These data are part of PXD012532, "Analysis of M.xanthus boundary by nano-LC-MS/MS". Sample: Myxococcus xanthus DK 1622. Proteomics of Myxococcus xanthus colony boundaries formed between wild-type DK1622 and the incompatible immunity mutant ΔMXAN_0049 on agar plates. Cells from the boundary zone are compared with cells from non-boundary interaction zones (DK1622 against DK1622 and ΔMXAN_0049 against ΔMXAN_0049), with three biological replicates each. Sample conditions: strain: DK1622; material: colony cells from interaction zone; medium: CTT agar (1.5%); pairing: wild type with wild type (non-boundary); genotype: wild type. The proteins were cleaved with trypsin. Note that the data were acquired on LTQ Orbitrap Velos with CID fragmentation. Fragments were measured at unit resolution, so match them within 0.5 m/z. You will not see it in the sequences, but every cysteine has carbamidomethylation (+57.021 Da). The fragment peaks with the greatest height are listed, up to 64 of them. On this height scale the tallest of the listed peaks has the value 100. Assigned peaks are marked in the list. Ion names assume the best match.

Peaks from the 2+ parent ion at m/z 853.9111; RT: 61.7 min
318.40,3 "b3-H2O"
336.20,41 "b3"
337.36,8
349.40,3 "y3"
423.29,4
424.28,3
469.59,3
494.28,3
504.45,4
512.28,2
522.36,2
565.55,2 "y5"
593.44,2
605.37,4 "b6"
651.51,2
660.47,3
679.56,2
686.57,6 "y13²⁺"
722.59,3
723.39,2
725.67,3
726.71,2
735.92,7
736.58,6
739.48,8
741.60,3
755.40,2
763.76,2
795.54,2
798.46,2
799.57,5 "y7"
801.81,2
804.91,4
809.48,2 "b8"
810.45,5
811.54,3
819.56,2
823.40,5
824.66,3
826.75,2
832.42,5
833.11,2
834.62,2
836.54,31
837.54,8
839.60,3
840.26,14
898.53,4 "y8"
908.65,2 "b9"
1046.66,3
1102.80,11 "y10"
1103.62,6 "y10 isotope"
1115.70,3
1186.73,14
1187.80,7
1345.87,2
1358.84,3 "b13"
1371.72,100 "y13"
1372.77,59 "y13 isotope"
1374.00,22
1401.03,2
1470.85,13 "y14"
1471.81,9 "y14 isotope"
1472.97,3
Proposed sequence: VHVPGDGFVYATDSSR
Est. probability: 99%
Lower-ranked matches: nothing close
PTMs: none; Elemental formula: C75H111N21O25; Calculated mass: 1705.8060 Da; Error: +1.0 ppm; Explained intensity: 54%; Bonds covered: 7 of 15; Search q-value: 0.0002; Measured neutral mass: 1705.808 Da; Stretches of unproven order: V1-H2, P4-D6, G7-F8, Y10-A11, T12-D13, S14-R16